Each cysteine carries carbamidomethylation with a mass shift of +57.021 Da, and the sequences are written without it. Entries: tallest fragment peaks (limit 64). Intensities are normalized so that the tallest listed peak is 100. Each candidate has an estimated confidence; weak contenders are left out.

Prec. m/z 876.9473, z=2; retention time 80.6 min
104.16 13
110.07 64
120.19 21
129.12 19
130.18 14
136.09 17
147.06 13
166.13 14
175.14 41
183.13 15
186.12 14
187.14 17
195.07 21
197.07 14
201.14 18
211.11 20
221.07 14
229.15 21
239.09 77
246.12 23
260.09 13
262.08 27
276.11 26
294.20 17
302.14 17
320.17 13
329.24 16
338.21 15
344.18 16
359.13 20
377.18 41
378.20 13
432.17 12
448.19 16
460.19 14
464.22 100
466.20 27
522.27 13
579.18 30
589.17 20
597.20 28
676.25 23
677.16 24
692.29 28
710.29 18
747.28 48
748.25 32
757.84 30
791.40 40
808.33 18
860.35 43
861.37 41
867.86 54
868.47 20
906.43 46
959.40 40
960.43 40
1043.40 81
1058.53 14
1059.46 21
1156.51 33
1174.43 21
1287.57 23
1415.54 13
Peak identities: 175.14 = y1, 211.11 = a2, 221.07 = b2-H2O, 229.15 = y2-NH3, 239.09 = b2, 246.12 = y2, 320.17 = b3-H2O, 338.21 = b3, 448.19 = b4-H2O, 464.22 = y4, 466.20 = b4, 522.27 = y9²⁺ or b9-H2O²⁺, 579.18 = y5 or b5-H2O, 597.20 = b5, 692.29 = y6 or b6-H2O, 710.29 = b6, 757.84 = y13²⁺, 791.40 = y7, 808.33 = y14²⁺, 867.86 = precursor-H2O²⁺, 906.43 = y8, 1043.40 = y9, 1156.51 = y10, 1174.43 = b10, 1287.57 = y11, 1415.54 = y12
Best hit: HTVQMLHDVLDAFAR, probability 99%
Elemental formula: C77H121N23O22S | Precursor mass error: +1.3 ppm | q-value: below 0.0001 | Precursor neutral mass: 1751.880 Da

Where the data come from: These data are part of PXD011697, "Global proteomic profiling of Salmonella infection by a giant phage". Species sampled: Salmonella phage SPN3US. Experimental condition: material: cells; medium: M9CA medium with glucose. enzyme=trypsin. The peptides were measured on Orbitrap Fusion Lumos. Fragment m/z values are accurate only to about 0.5.